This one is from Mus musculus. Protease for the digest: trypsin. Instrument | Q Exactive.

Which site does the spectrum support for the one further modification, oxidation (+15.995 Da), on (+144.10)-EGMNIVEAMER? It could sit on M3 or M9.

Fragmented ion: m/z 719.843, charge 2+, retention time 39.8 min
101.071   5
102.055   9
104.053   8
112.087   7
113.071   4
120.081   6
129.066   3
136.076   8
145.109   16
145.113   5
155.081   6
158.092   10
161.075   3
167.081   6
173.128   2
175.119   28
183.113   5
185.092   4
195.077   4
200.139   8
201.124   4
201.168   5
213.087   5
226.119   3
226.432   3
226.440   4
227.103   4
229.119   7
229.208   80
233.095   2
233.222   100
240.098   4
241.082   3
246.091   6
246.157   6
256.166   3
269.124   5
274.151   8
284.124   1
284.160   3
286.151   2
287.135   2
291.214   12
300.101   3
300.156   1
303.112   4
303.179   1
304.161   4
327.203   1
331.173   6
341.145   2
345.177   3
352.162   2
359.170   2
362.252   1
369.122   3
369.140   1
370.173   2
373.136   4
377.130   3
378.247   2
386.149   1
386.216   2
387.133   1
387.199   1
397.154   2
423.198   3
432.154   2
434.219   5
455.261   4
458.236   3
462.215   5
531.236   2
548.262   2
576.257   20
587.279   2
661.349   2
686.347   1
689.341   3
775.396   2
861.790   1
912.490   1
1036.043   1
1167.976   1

The modification is assigned to M9: (+144.10)-EGMNIVEAM(+15.99)ER. For b(3) at 462.215, b(4) at 576.257 and b(5) at 689.341, M9 gives a match and placement on M3 gives none.

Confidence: confident
Peak annotations:
| m/z | ion |
|---|---|
| 102.055 | imm(E) |
| 104.053 | imm(M) |
| 112.087 | imm(R-NH3) |
| 145.109 | cleaved tag |
| 158.092 | y(1)-NH3 |
| 175.119 | y(1) |
| 246.157 | a(1) |
| 274.151 | b(1) |
| 286.151 | y(2)-H2O |
| 287.135 | y(2)-NH3 |
| 300.156 | internal-VEA |
| 303.112 | internal-GMN |
| 303.179 | a(2) |
| 304.161 | y(2) |
| 327.203 | internal-NIV |
| 331.173 | b(2) |
| 387.199 | y(3)-CH4SO |
| 434.219 | a(3) |
| 458.236 | y(4)-CH4SO |
| 462.215 | b(3) |
| 548.262 | a(4) |
| 576.257 | b(4) |
| 587.279 | y(5)-CH4SO |
| 661.349 | a(5) |
| 686.347 | y(6)-CH4SO |
| 689.341 | b(5) |